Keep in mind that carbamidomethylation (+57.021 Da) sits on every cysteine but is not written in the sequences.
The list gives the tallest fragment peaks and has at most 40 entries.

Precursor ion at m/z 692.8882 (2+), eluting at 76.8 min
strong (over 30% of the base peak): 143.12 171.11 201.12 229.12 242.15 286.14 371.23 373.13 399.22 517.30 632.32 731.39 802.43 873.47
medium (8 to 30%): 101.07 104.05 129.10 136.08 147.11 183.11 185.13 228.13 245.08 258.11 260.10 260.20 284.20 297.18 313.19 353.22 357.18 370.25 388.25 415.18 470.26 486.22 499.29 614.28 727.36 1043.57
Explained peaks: {"101.07": "imm Q", "129.10": "y1-18", "143.12": "int(LG-28)", "147.11": "y1", "171.11": "int(LG)", "185.13": "int(IA)", "201.12": "a2", "229.12": "b2", "242.15": "int(QI)", "245.08": "int(DE)", "258.11": "int(EQ)", "260.20": "y2", "284.20": "int(LGI)", "286.14": "int(DLG)", "313.19": "int(GIAA)", "357.18": "int(AAVD)", "370.25": "y3-18", "371.23": "y3-17", "373.13": "int(DEQ)", "388.25": "y3", "399.22": "b4", "415.18": "int(AVDE)", "486.22": "int(DEQI)", "499.29": "y4-18", "517.30": "y4", "632.32": "y5", "731.39": "y6", "802.43": "y7", "873.47": "y8", "1043.57": "y10"}
Assignment: LDLGIAAVDEQIK
Match confidence: 0.99
Modified residues: none; Elemental formula: C61H105N15O21; Theoretical neutral mass: 1383.7609 Da; Share of listed intensity explained: 86%; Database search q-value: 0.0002; Neutral mass: 1383.762 Da; Stretches of unproven order: L1-D2

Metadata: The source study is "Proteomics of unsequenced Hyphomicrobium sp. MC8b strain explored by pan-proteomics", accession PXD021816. This sample is of Hyphomicrobium sp. MC8b origin. Recorded for this sample: strain: MC8b; material: cells; medium: mineral minimal medium; time: exponential phase; genome: PRJEB40967. Proteolytic enzyme: trypsin. Spectrometer: Q Exactive HF.